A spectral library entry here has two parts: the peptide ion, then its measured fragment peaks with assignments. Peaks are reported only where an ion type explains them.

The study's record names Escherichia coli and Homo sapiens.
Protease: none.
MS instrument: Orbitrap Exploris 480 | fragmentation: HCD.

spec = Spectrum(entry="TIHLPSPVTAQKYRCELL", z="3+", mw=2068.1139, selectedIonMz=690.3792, peakList=[(110.072, 999, "imm. H"), (132.102, 169, "y1"), (136.076, 637, "imm. Y"), (187.144, 372, "a2"), (197.129, 155, "b2-H2O"), (215.139, 152, "b2"), (352.199, 470, "b3"), (465.283, 170, "b4"), (710.886, 232, "y12^2"), (711.387, 239, "y12^2 13C"), (754.402, 131, "y13^2"), (796.403, 160, "y6"), (802.929, 598, "y14^2"), (859.476, 184, "y15^2"), (924.500, 149, "y7"), (1052.560, 110, "y8"), (1123.590, 94, "y9"), (1224.644, 113, "y10")])
P(correct): 99%

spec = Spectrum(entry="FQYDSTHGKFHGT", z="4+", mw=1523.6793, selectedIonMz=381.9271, peakList=[(110.071, 318, "imm. H"), (120.065, 27, "y1"), (120.081, 999, "imm. F"), (136.076, 396, "imm. Y"), (159.077, 80, "y2-H2O"), (177.087, 31, "y2"), (195.088, 36, "HG internal"), (259.107, 30, "b2-NH3"), (276.135, 110, "b2"), (314.146, 50, "y3"), (392.198, 166, "y7^2"), (442.724, 49, "y8^2"), (470.251, 57, "HGKF internal"), (486.237, 104, "y9^2"), (534.745, 104, "y10-H2O^2"), (543.752, 215, "y10^2"), (646.331, 117, "y6"), (783.387, 46, "y7")])
P(correct): 99%